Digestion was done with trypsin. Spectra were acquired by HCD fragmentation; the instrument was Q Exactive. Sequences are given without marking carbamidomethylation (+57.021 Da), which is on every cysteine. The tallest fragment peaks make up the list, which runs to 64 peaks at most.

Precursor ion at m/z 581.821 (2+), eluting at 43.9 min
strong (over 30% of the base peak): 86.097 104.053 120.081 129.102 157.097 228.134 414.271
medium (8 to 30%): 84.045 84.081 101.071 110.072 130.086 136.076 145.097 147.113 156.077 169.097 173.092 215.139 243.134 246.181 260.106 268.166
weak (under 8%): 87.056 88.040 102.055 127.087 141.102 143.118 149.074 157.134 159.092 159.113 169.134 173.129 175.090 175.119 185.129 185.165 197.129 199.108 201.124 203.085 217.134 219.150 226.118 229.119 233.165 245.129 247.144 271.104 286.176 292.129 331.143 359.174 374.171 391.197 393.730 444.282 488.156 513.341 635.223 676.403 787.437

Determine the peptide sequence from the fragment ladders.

The precursor sits at m/z 581.821 with charge 2+, so the neutral mass is 1161.627 Da.

In the y series, reading runs from the C-terminus and begins at water plus a proton (19.018):
y1 147.113: +128.095 = K
y2 246.181: +99.068 = V
y4 414.271: +168.090 = a gap consistent with A + P
y5 513.341: +99.070 = V
y6 676.403: +163.062 = Y
From the last y ion to the intact peptide (MH+): 486.23 = a stretch of undetermined residues

b ions read from the N-terminal end; the starting point is a proton (1.007):
b ion 157.097: +156.090 = a gap consistent with R, or G + V
b ion 228.134: +71.037 = A
b ion 359.174: +131.040 = M

Across the two ladders, b 359.174 to the complement of y 676.403: 128.07 = Q

That gives [156.090 Da]AMQYV[168.090 Da]VK; these steps do not settle the rest.

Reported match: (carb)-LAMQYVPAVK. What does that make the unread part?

(carb)-L accounts for the 156.090 gap (calc. 156.090).
PA accounts for the 168.090 gap (calc. 168.090).
Whole peptide: calculated 1161.622 Da, measured 1161.627.

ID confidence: 0.90
Matched peaks:
- y1+, 147.113
- y2+, 246.181
- y4+, 414.271
- y5+, 513.341
- y6+, 676.403
- b1+, 157.097
- b2+, 228.134
- b3+, 359.174
- y1-NH3+, 130.086
- y7-NH3+, 787.437
- a1+, 129.102
- int. PA-CO, 141.102
- int. PA, 169.097
- int. VP-CO, 169.134
- int. AM-CO, 175.090
- int. VP, 197.129
- int. AM, 203.085
- int. MQ, 260.106
- int. VPA, 268.166
- int. QY, 292.129
- int. AMQ, 331.143
- int. QYV, 391.197
- imm Q-NH3, 84.045
- imm K-NH3, 84.081
- imm L/I, 86.097
- imm Q, 101.071
- imm M, 104.053
- imm Y, 136.076